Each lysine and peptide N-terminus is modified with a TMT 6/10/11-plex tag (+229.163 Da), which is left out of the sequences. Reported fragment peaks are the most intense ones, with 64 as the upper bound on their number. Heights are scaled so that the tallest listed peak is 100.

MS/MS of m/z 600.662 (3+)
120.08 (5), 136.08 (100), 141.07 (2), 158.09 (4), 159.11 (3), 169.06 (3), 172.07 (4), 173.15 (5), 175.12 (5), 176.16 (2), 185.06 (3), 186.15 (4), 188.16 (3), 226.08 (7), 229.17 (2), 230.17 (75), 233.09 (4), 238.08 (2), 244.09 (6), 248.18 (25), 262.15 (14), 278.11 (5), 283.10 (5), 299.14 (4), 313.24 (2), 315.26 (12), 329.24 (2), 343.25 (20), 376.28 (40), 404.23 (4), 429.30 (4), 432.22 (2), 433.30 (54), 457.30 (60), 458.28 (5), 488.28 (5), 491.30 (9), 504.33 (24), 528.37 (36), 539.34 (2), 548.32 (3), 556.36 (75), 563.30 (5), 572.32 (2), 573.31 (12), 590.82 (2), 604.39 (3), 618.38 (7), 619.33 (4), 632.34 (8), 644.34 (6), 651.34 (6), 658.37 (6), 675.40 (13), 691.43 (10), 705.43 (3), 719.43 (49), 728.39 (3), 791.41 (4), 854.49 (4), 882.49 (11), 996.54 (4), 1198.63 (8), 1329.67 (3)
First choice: INVYYNEANGGK (prob. 0.99)
PTMs: only the fixed ones
Molecular formula: C75[13C]8H128N18[15N]2O24
Backbone bonds with an ion: 9 of 11
Precursor neutral mass: 1798.964 Da
Stretches of unproven order: A8-G10
What each peak is: 376.28 = y1, 433.30 = y2, 675.40 = y5, 343.25 = b1, 457.30 = b2, 556.36 = b3, 719.43 = b4, 882.49 = b5, 996.54 = b6, 658.37 = y5-NH3, 539.34 = b3-NH3, 315.26 = a1, 429.30 = a2, 528.37 = a3, 691.43 = a4, 854.49 = a5, 172.07 = internal-NG, 226.08 = internal-NE-H2O, 244.09 = internal-NE, 278.11 = internal-YN, 136.08 = immonium Y, 230.17 = tag ion

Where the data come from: Seasonal, sex-specific whole-body proteome dynamics of the winter-reproducing Lake Baikal amphipod Eulimnogammarus verrucosus were studied in field-collected adults sampled in September, November, December, January and June. Animals were multiplexed with TMT 10-plex labelling. Experimental condition: organism: Eulimnogammarus verrucosus; material: whole body; setting: lake littoral, field collected. The enzyme used for digestion was trypsin. Measurements were performed with Q Exactive HF as the instrument. Where isotope peaks gave a fragment's charge, it was converted to its singly charged m/z.